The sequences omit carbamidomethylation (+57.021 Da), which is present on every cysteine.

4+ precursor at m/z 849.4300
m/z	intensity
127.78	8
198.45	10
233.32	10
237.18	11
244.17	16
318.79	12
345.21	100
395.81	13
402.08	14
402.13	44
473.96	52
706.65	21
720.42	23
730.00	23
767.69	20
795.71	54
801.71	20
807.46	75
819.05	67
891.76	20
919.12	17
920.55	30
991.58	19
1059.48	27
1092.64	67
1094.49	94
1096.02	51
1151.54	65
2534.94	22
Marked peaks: y2 244.17; y3 345.21; y6 720.42; y7 807.46; y8 920.55; y9 991.58; y10 1092.64
Suggested sequence: (+42.01)-MKDNDLLVSELYRDPAEDGVTALSVYLTPK
Conf.: possible, 60%
Runners-up: none in contention
Measured neutral mass: 3393.691 Da

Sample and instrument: Taxon: Homo sapiens. Digestion enzyme: trypsin. Precursors were fragmented using HCD.